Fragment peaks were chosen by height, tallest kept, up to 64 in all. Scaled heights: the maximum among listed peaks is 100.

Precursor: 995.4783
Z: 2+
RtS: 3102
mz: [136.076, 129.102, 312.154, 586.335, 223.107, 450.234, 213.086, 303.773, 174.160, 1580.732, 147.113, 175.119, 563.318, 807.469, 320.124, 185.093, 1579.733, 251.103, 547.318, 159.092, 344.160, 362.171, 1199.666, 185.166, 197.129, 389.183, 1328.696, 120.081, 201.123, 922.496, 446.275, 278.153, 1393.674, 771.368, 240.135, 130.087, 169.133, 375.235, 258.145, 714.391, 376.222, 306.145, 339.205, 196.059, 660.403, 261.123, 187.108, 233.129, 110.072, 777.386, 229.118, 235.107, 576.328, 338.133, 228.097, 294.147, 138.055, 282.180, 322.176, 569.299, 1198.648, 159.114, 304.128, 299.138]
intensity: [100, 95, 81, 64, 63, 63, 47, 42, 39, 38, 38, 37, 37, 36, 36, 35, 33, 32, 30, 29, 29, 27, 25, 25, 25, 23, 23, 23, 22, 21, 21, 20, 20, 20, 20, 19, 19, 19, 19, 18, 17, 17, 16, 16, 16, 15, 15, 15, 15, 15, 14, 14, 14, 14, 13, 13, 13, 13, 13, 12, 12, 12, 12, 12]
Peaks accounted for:
| m/z | ion |
|---|---|
| 312.154 | b(3) |
| 450.234 | b(5)-H2O |
| 213.086 | b(2) |
| 1580.732 | y(14) isotope |
| 175.119 | y(1) |
| 807.469 | y(7) |
| 185.093 | a(2) |
| 1579.733 | y(14) |
| 547.318 | y(5) |
| 120.081 | immonium F |
| 922.496 | y(8) |
| 446.275 | y(4) |
| 1393.674 | y(12) |
| 375.235 | y(3) |
| 660.403 | y(6) |
| 294.147 | b(3)-H2O |
Suggested sequence: DPVVGENNNEDFLTASLR
Reliability: 0.99
Mods: none | Calculated mass: 1988.9439 Da | Explained intensity: 30% | Cleavages seen: 11 of 17 | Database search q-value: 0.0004 | Measured neutral mass: 1988.942 Da | Order not shown by the fragments: D1-P2, G5-E6, N7-E10, S16-L17

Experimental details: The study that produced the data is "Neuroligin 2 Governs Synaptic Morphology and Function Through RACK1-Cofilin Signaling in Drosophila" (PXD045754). Organism of origin: Drosophila melanogaster. Sample conditions: extract: affinity pull-down. Digestion of the proteins employed trypsin. Acquisition details: instrument Q Exactive, fragmentation HCD.